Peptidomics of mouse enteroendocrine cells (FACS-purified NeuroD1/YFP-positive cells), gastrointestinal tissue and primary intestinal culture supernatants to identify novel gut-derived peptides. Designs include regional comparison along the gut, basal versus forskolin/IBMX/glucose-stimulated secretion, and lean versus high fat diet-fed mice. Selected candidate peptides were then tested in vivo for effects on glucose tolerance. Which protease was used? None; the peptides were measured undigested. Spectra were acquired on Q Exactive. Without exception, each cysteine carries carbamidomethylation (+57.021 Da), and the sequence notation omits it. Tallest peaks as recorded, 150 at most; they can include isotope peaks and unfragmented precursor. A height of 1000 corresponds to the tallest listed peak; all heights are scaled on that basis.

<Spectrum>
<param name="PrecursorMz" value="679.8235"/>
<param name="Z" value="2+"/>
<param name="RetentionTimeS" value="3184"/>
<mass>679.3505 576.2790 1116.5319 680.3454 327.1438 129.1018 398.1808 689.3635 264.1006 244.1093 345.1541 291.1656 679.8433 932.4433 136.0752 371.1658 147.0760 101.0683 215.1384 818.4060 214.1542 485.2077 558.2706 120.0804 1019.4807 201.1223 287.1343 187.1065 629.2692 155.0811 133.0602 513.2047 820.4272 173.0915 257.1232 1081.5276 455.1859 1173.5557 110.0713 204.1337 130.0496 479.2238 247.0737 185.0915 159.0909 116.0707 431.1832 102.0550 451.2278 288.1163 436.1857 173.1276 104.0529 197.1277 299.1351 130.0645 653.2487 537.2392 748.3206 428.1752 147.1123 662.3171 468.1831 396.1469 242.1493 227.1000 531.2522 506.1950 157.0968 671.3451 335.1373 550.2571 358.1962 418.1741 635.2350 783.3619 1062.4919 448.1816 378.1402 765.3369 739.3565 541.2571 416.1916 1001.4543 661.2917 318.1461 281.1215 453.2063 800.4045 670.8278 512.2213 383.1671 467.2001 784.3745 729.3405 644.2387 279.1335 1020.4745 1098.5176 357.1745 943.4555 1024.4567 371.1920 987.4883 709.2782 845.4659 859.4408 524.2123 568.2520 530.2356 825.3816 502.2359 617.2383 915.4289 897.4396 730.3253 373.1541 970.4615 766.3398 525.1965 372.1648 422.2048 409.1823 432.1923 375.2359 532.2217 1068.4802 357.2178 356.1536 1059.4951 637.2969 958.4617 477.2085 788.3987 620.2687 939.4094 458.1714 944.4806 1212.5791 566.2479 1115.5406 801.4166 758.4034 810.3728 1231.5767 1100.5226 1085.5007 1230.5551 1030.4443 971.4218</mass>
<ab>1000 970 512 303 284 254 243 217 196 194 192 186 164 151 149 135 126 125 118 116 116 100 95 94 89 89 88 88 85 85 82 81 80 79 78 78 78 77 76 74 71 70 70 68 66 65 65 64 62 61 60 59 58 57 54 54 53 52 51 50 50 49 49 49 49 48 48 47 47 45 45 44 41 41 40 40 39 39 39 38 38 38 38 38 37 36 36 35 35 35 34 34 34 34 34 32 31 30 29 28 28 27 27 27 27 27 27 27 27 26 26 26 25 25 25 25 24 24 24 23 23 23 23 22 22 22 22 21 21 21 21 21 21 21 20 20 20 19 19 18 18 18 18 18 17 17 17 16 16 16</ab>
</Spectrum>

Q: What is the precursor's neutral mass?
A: Mass (neutral) 1357.632 Da, computed as (m/z − 1.00728) × 2.

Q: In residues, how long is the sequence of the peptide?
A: It contains 15 residues.

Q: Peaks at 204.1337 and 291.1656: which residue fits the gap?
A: It works out to 87.0319, which fits serine (S) (residue mass 87.0320).

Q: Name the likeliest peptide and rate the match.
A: GAGGPSNELPGMSGK
Estimated probability: 99%

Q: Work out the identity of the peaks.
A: 102.06: imm. E | 104.05: imm. M | 129.10: y(1)-H2O | 147.11: y(1) | 187.11: y(2)-NH3 | 204.13: y(2) | 281.12: int PSN-H2O | 291.17: y(3) | 299.14: int PSN | 356.15: int GPSN | 357.17: int NEL | 373.15: int PGMS | 409.18: b(6)-H2O | 422.20: y(4) | 428.18: int PSNE | 479.22: y(5) | 524.21: b(7)-NH3 | 541.26: int PSNEL | 550.26: y(11)-NH3++ | 558.27: y(6)-H2O | 576.28: y(6) | 653.25: b(8)-NH3 | 689.36: y(7) | 783.36: b(9) | 818.41: y(8) | 915.43: y(9)-NH3 | 932.44: y(9) | 1019.48: y(10) | 1068.48: b(12) | 1098.52: y(11)-H2O | 1116.53: y(11) | 1173.56: y(12)

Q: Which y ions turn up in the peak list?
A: y1, y2, y3, y4, y5, y6, y7, y8, y9, y10, y11 and y12.